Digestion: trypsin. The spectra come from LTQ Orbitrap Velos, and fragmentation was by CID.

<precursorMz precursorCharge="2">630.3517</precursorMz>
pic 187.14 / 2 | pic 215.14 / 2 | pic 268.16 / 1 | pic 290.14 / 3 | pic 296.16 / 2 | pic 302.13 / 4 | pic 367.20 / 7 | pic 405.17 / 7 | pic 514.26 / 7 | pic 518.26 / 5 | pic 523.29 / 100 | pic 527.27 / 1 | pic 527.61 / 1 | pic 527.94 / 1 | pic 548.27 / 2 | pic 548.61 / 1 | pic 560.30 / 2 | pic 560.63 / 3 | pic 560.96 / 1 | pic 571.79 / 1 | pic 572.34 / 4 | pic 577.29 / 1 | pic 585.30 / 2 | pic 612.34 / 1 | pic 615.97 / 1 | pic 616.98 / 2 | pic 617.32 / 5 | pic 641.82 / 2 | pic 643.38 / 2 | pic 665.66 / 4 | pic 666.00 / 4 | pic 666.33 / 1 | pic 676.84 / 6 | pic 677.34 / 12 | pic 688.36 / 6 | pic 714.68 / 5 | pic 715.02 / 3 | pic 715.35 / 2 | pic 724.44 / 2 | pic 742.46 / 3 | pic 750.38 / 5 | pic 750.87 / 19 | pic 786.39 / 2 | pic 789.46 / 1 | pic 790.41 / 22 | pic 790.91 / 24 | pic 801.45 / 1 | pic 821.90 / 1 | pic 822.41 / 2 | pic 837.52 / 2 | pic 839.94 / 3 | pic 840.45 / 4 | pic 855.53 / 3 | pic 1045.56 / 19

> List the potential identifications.
1. TLPFIAVLDDR | 99%

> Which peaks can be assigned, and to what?
187.14	a_2
215.14	b_2
290.14	y_2
405.17	y_3
518.26	y_4
523.29	y_9^2
572.34	b_5
617.32	y_5
643.38	b_6
688.36	y_6
724.44	b_7-18
837.52	b_8-18
855.53	b_8
1045.56	y_9